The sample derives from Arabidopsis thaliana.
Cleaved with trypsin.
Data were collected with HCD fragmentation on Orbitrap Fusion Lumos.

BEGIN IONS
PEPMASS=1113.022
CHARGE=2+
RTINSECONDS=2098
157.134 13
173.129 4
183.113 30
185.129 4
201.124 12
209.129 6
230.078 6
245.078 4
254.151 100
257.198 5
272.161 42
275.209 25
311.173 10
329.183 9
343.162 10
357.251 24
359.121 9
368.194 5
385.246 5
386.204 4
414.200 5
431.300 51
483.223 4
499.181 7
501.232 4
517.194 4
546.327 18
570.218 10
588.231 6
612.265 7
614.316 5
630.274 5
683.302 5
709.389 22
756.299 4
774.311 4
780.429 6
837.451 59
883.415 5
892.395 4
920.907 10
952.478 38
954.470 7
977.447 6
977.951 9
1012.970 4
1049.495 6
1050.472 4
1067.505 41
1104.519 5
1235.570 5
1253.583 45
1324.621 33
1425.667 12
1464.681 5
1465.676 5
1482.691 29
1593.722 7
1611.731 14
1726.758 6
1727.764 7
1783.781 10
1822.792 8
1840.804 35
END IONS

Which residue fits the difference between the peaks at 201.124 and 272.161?
Subtraction gives 71.037, which matches the residue mass of alanine (A) (71.037).

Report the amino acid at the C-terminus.
K, that is, lysine.

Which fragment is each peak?
AI-CO internal at 157.13 | a2 at 173.13 | b2-H2O at 183.11 | AI internal at 185.13 | b2 at 201.12 | GGD internal at 230.08 | DE internal at 245.08 | b3-H2O at 254.15 | y2-H2O at 257.20 | b3 at 272.16 | y2 at 275.21 | SAIG internal at 329.18 | IGGD internal at 343.16 | y3-NH3 at 357.25 | GGDE internal at 359.12 | b4 at 385.25 | y4 at 431.30 | y5 at 546.33 | b7 at 614.32 | y6 at 709.39 | y7 at 780.43 | y8 at 837.45 | b10-H2O at 883.42 | y17 2+ at 892.40 | y18 2+ at 920.91 | y9 at 952.48 | y19 2+ at 977.45 | y19 2+ isotope at 977.95 | y20 2+ at 1012.97 | y10-H2O at 1049.50 | y10-NH3 at 1050.47 | y10 at 1067.51 | prec-NH3 2+ at 1104.52 | y11-H2O at 1235.57 | y11 at 1253.58 | y12 at 1324.62 | y13 at 1425.67 | y14-H2O at 1464.68 | y14-NH3 at 1465.68 | y14 at 1482.69 | y15-H2O at 1593.72 | y15 at 1611.73 | y16 at 1726.76 | y16 isotope at 1727.76 | y17 at 1783.78 | y18-H2O at 1822.79 | y18 at 1840.80

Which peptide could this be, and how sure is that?
1) LSAIGGDEGTAWDDGAYDGVKK | 99%

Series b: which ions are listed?
b2, b3, b4 and b7.

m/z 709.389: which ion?
Assignment for m/z 709.389: y6, i.e. the last 6 residues (YDGVKK), charge 1+.

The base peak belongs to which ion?
That peak, m/z 254.151, is b3-H2O: the first 3 residues (LSA), charge 1+ after loss of water.